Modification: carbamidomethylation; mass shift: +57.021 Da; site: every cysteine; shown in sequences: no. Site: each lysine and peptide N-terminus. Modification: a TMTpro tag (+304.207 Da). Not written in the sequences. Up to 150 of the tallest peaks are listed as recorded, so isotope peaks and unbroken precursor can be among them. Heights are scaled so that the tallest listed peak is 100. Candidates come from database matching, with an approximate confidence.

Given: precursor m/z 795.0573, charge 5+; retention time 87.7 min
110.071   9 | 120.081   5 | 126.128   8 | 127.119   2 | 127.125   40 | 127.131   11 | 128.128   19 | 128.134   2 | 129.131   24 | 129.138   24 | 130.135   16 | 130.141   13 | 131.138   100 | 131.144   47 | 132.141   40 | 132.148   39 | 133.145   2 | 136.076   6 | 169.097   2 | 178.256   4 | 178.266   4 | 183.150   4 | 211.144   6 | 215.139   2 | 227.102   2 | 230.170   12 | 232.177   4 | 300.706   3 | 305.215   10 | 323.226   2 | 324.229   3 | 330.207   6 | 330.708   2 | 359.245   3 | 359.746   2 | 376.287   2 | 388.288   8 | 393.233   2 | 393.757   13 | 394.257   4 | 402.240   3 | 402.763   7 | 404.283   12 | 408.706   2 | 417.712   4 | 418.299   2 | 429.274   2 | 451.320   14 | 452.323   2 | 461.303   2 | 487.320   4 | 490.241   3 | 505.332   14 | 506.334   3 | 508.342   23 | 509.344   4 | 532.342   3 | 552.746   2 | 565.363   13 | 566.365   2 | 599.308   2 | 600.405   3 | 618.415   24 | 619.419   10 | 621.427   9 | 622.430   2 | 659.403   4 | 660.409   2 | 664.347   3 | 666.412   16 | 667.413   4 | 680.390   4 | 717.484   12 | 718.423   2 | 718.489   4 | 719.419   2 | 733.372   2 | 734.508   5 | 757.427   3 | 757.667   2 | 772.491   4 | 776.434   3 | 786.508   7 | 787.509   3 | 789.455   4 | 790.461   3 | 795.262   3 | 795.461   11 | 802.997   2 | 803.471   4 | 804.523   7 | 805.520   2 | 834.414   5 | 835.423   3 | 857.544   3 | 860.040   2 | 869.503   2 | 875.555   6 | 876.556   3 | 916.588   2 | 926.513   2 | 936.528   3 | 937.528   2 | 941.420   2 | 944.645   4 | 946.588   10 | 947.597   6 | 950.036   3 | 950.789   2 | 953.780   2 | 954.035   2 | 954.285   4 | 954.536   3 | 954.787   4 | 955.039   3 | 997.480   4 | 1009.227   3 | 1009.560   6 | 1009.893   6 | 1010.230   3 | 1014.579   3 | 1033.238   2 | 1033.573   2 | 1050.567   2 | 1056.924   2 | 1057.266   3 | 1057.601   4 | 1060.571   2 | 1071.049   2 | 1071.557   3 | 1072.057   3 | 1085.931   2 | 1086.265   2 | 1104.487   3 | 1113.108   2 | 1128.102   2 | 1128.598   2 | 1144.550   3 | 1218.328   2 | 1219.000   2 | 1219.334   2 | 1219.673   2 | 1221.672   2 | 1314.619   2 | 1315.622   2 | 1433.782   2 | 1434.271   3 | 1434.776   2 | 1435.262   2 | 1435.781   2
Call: VTLVSAAPEKLICEMKVEEQHTNK - 0.99
Calculated monoisotopic mass: 3970.2378 Da | Matched intensity: 68% | Cleavages seen: 15 of 23 | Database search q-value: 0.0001
Identified fragments:
110.071	immonium H
126.128	reporter ion
127.119	reporter ion
127.125	reporter ion
127.131	reporter ion
128.128	reporter ion
128.134	reporter ion
129.131	reporter ion
129.138	reporter ion
130.135	reporter ion
130.141	reporter ion
131.138	reporter ion
131.144	reporter ion
132.141	reporter ion
132.148	reporter ion
133.145	reporter ion
305.215	whole tag
376.287	a(1)+
393.233	y(4)-H2O++
402.240	y(4)++
404.283	b(1)+
451.320	y(1)+
452.323	y(1)+ 13C
487.320	b(2)-H2O+
505.332	b(2)+
506.334	b(2)+ 13C
565.363	y(2)+
566.365	y(2)+ 13C
600.405	b(3)-H2O+
618.415	b(3)+
619.419	b(3)+ 13C
659.403	PEK internal
660.409	PEK internal 13C
666.412	y(3)+
667.413	y(3)+ 13C
717.484	b(4)+
718.489	b(4)+ 13C
772.491	PEKL internal
786.508	b(5)-H2O+
787.509	b(5)-H2O+ 13C
790.461	KVEE internal
802.997	b(10)++
803.471	y(4)+
804.523	b(5)+
805.520	b(5)+ 13C
857.544	b(6)-H2O+
875.555	b(6)+
876.556	b(6)+ 13C
926.513	y(10)++
946.588	b(7)+
947.597	b(7)+ 13C
1009.227	y(17)+++
1009.560	y(17)+++ 13C
1009.893	y(17)+++ 13C2
1010.230	y(17)+++ 13C3
1056.924	b(20)+++
1057.266	b(20)+++ 13C
1057.601	b(20)+++ 13C2
1060.571	y(6)+
1071.049	y(12)++
1071.557	y(12)++ 13C
1072.057	y(12)++ 13C2

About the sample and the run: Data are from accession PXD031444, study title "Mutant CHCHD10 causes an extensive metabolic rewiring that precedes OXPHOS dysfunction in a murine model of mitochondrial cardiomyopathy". Material from Mus musculus was analysed. Conditions of this sample: material: heart. The digesting enzyme was trypsin. Recorded with HCD fragmentation (instrument: Orbitrap Fusion Lumos).